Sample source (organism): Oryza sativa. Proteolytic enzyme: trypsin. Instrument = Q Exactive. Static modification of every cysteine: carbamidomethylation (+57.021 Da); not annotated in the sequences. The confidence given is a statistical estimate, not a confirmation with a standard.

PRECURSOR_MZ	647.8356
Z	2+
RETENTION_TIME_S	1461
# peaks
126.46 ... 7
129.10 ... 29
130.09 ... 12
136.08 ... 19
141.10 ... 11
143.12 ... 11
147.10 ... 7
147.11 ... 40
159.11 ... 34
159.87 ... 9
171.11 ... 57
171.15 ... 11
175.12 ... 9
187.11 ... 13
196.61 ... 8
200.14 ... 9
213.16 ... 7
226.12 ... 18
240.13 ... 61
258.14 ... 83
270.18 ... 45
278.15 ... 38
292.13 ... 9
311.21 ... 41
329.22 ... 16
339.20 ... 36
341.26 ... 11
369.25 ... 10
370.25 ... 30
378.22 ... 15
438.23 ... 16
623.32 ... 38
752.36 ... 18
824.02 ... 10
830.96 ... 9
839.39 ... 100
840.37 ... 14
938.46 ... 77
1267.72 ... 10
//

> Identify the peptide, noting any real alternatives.
LGSVVSEGQYQK (confident)

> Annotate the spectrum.
839.39 y7, 258.14 b3, 938.46 y8, 240.13 b3-H2O, 171.11 b2, 147.11 y1, 623.32 y5, 339.20 b4-H2O, 159.11 int SV-CO, 129.10 y1-H2O, 136.08 Imm-Y, 752.36 y6, 438.23 y3, 187.11 int SV, 130.09 y1-NH3, 143.12 a2, 292.13 int QY

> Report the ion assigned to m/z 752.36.
m/z: 752.36 | Ion: y6 | Description: the last 6 residues (EGQYQK), charge 1+

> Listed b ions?
b2 and b3.

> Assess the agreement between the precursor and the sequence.
Expected m/z 647.8355; deviation +0.1 ppm.